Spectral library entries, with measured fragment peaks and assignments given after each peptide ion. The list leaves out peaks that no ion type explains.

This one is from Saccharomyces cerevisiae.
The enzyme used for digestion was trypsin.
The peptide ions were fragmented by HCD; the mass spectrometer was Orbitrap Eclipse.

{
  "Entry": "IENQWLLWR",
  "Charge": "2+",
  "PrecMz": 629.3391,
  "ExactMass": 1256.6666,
  "mz": [159.091, 175.118, 215.138, 243.108, 243.133, 357.173, 361.198, 429.186, 474.281, 587.364, 773.444, 901.502, 998.517, 1015.545, 1144.589],
  "i": [9, 22, 50, 14, 39, 8, 32, 9, 50, 75, 84, 35, 16, 100, 37],
  "ann": ["imm. W", "y1", "a2", "int. NQ", "b2", "b3", "y2", "int. NQW", "y3", "y4", "y5", "y6", "y7-17", "y7", "y8"]
}
Probability: 0.99

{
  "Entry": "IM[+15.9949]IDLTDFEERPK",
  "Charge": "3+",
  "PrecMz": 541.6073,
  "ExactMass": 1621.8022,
  "mz": [197.127, 233.129, 244.164, 261.125, 400.267, 403.213, 489.237, 520.276, 529.307, 559.288, 567.790, 602.319, 625.302, 658.350, 681.846, 723.367, 755.370, 755.865, 805.419, 818.382, 920.448, 1021.492, 1134.582, 1249.597],
  "i": [21, 35, 24, 100, 27, 39, 57, 21, 84, 22, 44, 18, 30, 87, 95, 31, 63, 65, 71, 19, 60, 69, 21, 42],
  "ann": ["b2-64", "a2", "y2", "b2", "y3", "y6^2+", "b4", "p-64^3+", "y4", "y9-17^2+", "y9^2+", "b5", "y10^2+", "y5", "y11^2+", "y12-64^2+", "y12^2+", "y12^2+ iso1", "y6", "b7", "y7", "y8", "y9", "y10"]
}
Probability: 0.99